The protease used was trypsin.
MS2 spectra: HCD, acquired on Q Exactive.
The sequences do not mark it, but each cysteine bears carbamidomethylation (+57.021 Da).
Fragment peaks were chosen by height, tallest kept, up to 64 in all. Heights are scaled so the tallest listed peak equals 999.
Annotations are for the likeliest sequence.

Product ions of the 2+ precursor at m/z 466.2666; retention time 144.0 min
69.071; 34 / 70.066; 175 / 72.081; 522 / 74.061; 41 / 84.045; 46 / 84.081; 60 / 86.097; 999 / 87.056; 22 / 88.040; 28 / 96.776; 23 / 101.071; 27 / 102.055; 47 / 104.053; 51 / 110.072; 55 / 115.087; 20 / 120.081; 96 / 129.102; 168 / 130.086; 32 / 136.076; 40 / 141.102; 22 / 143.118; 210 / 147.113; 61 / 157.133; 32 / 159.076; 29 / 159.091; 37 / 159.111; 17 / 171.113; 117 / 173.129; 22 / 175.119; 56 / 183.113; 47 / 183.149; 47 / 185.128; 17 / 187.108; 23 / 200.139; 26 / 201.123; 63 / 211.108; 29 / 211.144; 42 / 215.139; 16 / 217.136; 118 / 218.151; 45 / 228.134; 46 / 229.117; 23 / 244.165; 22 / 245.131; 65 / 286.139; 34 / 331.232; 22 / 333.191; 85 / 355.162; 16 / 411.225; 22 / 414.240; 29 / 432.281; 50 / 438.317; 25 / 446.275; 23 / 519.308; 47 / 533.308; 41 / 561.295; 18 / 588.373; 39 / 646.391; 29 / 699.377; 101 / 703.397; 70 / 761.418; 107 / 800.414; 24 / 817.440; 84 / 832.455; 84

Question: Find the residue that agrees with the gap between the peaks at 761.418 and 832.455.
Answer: Peak-to-peak difference 71.037; matches alanine (A), residue mass 71.037.

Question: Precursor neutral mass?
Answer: Multiplying (m/z − 1.00728) by 2 gives a neutral mass of 930.519 Da.

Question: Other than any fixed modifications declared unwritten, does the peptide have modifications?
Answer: No reportable modification.

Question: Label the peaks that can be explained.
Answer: 72.08 -> imm V | 84.08 -> imm K-NH3 | 86.10 -> imm L/I | 88.04 -> imm D | 129.10 -> y1-H2O | 130.09 -> y1-NH3 | 143.12 -> a2 | 147.11 -> y1 | 159.09 -> imm W | 171.11 -> b2 | 173.13 -> int(IS-CO) | 183.11 -> int(IS-H2O) | 201.12 -> int(IS) | 229.12 -> int(DI) | 286.14 -> b3 | 333.19 -> y2 | 446.28 -> y3 | 533.31 -> y4 | 646.39 -> y5 | 761.42 -> y6 | 832.46 -> y7

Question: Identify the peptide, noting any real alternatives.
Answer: VADISLWK
Estimated confidence: 99%

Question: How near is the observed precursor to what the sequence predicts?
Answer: The calculated value is m/z 466.2660, and the resulting error is +1.3 ppm.

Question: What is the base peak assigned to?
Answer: m/z 86.097 is due to imm L/I, that is, the immonium ion of leucine or isoleucine.

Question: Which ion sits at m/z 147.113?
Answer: At m/z 147.113: y1, corresponding to the last residue (K), charge 1+.